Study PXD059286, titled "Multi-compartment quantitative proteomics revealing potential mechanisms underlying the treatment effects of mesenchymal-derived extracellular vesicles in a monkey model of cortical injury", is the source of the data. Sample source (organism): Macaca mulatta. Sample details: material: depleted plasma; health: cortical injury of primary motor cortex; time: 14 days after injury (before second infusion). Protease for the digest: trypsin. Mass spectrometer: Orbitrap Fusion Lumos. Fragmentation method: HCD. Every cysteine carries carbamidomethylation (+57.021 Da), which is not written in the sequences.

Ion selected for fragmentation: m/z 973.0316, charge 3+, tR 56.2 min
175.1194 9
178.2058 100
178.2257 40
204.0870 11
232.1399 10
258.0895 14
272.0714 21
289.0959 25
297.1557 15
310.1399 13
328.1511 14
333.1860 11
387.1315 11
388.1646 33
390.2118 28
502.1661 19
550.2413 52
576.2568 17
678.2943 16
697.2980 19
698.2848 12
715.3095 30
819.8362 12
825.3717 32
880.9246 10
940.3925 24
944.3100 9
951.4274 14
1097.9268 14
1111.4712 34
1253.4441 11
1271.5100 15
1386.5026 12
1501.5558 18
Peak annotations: y1 = 175.12 | y2 = 232.14 | y3 = 333.19 | y4 = 390.21 | y5 = 550.24 | y6 = 678.29 | y7 = 825.37 | y8 = 940.39 | y10 = 1111.47 | y11 = 1271.51 | y12 = 1386.50 | y13 = 1501.56 | b2 = 289.10 | b3 = 388.16 | b6 = 715.31 | b2-NH3 = 272.07 | b6-H2O = 697.30 | b6-NH3 = 698.28 | internal-PC = 258.09 | internal-PTE-H2O = 310.14 | internal-PTE = 328.15 | internal-EPC = 387.13
Plausible peptides:
#1 QCVPTEPCEDAEDDCGNDFQCGTGR	confident, 99%
Modifications: only the fixed ones
Monoisotopic mass: 2916.0691 Da
Mass error: +1.3 ppm
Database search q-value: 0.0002
Organism: Macaca mulatta
Residues whose order the peaks leave open: Q1-C2, P4-E6, P7-E12, G16-N17